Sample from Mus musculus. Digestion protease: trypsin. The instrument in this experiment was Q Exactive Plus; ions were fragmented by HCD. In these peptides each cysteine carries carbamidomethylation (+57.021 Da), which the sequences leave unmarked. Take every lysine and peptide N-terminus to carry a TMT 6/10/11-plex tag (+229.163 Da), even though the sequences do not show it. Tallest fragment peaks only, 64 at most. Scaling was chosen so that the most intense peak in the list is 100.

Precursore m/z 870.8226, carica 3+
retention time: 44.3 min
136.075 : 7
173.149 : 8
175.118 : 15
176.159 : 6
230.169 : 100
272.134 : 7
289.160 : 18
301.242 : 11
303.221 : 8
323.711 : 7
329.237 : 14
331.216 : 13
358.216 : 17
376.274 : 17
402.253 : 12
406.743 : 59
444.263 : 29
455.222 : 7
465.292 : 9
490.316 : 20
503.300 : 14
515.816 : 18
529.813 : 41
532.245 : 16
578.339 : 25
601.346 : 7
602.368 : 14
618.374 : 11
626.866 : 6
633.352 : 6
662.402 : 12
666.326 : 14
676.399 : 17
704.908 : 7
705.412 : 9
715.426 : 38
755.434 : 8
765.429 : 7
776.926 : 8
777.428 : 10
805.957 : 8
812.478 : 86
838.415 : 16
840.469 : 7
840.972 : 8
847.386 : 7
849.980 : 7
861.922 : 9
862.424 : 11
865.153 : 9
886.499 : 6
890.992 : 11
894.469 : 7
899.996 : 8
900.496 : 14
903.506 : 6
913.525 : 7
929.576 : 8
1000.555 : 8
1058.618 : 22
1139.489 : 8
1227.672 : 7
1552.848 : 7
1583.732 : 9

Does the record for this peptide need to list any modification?
No, there is none to report.

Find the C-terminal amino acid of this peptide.
Lysine [K].

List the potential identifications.
VDAGKEPPVGTTSTPPQNK
P(correct): 0.99
Next best: none found

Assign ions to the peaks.
tag ion (230.169), a1 (301.242), b1 (329.237), y4++ (358.216), y1 (376.274), y5++ (406.743), b2 (444.263), b5++ (465.292), y2 (490.316), b6++ (529.813), b7++ (578.339), y3-NH3 (601.346), y3 (618.374), b8++ (626.866), b9++ (676.399), b10++ (704.908), b10++ M+1 (705.412), y4 (715.426), b11++ (755.434), y13++ (776.926), y13++ M+1 (777.428), b12++ (805.957), y5 (812.478), b13-H2O++ (840.469), b13-H2O++ M+1 (840.972), parent-NH3+++ (865.153), b14-H2O++ (890.992), b14++ (899.996), b14++ M+1 (900.496), y6 (913.525), b5 (929.576), y7 (1000.555), b6 (1058.618), y13 (1552.848)

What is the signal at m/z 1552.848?
The ion at m/z 1552.848 is y13, corresponding to the last 13 residues (PPVGTTSTPPQNK), charge 1+.

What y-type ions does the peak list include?
y1, y2, y3, y4, y5, y6, y7 and y13.

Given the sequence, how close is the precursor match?
Since the calculated m/z is 870.8284, the error works out to -6.6 ppm.

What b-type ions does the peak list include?
b1, b2, b5, b6, b7, b8, b9, b10, b11, b12 and b14.